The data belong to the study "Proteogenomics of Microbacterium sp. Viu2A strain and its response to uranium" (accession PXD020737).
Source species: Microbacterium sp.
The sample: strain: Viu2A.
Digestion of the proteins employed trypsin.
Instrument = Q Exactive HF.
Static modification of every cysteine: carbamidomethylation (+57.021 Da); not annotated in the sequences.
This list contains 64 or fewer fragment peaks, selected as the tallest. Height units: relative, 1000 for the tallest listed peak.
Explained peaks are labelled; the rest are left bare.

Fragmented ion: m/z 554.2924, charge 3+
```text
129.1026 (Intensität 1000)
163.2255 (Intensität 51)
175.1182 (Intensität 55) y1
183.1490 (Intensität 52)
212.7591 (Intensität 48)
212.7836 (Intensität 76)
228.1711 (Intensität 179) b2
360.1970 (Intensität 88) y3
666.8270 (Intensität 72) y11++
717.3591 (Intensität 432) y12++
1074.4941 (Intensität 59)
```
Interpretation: VKTLTEQTREDNAR
Match confidence: 0.90
Modifications: none
Molecular formula: C67H117N23O26
Precursor mass error: +0.8 ppm
Matched intensity: 39%
Bonds covered: 4 of 13
Precursor neutral mass: 1659.855 Da
Residues the ladder does not order: V1-K2, L4-D11, N12-A13